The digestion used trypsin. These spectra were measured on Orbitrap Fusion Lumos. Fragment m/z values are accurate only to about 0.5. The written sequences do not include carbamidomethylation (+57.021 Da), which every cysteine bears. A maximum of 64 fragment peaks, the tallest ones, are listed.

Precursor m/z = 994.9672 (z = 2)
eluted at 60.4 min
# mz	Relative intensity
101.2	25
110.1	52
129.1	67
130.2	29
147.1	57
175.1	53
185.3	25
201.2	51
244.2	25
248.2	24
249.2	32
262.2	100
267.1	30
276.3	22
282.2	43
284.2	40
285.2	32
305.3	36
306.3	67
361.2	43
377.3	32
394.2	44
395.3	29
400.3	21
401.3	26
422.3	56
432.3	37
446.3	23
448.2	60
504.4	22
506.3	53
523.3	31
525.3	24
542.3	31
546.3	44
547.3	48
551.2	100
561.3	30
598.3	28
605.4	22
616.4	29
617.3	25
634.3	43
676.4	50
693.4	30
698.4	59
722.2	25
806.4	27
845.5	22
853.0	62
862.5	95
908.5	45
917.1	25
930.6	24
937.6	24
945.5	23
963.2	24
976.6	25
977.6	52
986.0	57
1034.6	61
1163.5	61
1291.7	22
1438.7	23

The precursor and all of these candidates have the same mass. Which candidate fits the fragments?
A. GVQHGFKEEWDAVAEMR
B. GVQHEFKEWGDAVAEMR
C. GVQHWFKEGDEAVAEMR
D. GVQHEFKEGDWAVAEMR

GVQHEFKEGDWAVAEMR, labeled D.

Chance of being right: 0.99
Ion assignments: [(175.1, "y1"), (306.3, "y2"), (506.3, "y4"), (605.4, "y5"), (676.4, "y6"), (862.5, "y7"), (977.6, "y8"), (1034.6, "y9"), (1163.5, "y10"), (1291.7, "y11"), (1438.7, "y12"), (853.0, "y14^2+"), (917.1, "y15^2+"), (422.3, "b4"), (551.2, "b5"), (698.4, "b6"), (845.5, "y7-NH3"), (267.1, "b3-H2O"), (937.6, "b8-H2O"), (129.1, "a2"), (986.0, "precursor-H2O^2+"), (110.1, "imm H")]